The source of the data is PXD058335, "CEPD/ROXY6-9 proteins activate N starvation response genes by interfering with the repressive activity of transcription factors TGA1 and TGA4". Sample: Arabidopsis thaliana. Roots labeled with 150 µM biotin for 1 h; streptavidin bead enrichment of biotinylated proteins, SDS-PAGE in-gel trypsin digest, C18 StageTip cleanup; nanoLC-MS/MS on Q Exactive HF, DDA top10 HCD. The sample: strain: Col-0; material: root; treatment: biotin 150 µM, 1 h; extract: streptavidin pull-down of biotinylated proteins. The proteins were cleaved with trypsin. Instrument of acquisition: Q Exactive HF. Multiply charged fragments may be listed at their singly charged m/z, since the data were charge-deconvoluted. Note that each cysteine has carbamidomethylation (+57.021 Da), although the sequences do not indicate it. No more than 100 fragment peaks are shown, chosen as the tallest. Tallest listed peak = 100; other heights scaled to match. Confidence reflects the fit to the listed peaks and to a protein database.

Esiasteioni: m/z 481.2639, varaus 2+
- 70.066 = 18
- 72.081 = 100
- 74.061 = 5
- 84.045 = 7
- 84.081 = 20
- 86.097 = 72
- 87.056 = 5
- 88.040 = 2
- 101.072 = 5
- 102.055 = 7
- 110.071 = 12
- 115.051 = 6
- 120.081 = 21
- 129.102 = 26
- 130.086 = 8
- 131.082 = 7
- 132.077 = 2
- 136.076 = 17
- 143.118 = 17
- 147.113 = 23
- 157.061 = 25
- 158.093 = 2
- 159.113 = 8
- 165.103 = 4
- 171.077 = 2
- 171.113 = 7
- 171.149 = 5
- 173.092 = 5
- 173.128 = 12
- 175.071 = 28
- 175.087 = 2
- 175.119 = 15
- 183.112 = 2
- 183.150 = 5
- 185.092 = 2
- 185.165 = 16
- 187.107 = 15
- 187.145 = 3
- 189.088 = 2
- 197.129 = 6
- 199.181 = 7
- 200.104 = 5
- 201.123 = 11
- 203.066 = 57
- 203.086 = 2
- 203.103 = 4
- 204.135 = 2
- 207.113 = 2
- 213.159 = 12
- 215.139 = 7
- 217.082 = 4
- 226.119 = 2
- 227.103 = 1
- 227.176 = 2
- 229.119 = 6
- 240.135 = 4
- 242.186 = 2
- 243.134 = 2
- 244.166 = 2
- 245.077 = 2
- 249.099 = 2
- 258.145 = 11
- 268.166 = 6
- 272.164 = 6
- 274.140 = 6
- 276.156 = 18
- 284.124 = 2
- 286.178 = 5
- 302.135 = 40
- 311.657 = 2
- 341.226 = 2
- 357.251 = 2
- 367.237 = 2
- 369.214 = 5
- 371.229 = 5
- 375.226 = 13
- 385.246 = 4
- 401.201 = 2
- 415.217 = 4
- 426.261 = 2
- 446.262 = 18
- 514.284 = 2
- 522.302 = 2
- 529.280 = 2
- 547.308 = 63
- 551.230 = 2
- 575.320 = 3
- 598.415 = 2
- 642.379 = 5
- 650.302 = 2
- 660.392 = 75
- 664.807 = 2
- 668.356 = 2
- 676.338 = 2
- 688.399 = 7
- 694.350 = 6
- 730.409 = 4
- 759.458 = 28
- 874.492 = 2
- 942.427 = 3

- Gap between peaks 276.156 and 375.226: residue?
  The step is 99.070; valine (V) has residue mass 99.068 and matches it.

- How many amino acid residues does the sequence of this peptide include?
  9 residues long.

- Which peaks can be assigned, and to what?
  y1 (147.113); y2 (276.156); y3 (375.226); y4 (446.262); y5 (547.308); y6 (660.392); y7 (759.458); y8 (874.492); b2 (203.066); b3 (302.135); b4 (415.217); y1-H2O (129.102); y1-NH3 (130.086); y2-H2O (258.145); y6-H2O (642.379); y7-H2O(2+) (371.229); b3-H2O (284.124); b7-H2O (668.356); a2 (175.071); a3 (274.140); int AV-CO (143.118); int AV (171.113); int TA (173.092); int VL-CO (185.165); int LT-CO (187.145); int LT-H2O (197.129); int VE-CO (201.123); int VL (213.159); int LT (215.139); int VE (229.119); int LTA-H2O (268.166); int LTA (286.178); int VLTA (385.246); int TAVE (401.201); imm(V) (72.081); imm(T) (74.061); imm(E-H2O) (84.045); imm(K-NH3) (84.081); imm(L/I) (86.097); imm(D) (88.040); imm(E) (102.055)

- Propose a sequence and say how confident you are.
  SDVLTAVEK [0.99]